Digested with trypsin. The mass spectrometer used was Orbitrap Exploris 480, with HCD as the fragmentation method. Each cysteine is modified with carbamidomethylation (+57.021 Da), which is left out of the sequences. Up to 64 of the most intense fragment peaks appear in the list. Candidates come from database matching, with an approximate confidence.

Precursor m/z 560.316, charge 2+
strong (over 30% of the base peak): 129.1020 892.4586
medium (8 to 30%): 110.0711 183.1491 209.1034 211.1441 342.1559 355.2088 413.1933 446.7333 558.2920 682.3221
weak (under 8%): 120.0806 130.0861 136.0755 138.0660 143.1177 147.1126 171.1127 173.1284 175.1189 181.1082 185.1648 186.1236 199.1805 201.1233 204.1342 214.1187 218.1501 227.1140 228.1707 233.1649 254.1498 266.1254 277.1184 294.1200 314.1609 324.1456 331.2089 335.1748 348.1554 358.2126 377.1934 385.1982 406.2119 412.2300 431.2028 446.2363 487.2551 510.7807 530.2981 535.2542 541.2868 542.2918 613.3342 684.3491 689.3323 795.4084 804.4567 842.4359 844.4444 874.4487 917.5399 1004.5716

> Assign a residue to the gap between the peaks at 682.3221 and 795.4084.
Gap 113.0863: leucine or isoleucine (L/I), residue mass 113.0841.

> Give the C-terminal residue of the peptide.
K, that is, lysine.

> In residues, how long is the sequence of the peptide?
Number of residues: 10.

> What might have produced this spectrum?
VKPIFEAMGK - confident, 99%

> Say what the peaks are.
120.0806	imm. F
129.1020	y1-H2O
130.0861	y1-NH3
147.1126	y1
186.1236	y2-H2O
204.1342	y2
211.1441	b2-NH3
228.1707	b2
335.1748	y3
348.1554	FEA internal
358.2126	PIF internal
406.2119	y4
446.7333	y8²⁺
487.2551	PIFE internal
510.7807	y9²⁺
535.2542	y5
558.2920	PIFEA internal
682.3221	y6
689.3323	PIFEAM internal
795.4084	y7
874.4487	y8-H2O
892.4586	y8

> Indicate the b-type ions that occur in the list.
b2.

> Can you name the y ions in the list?
y1, y2, y3, y4, y5, y6, y7, y8 and y9.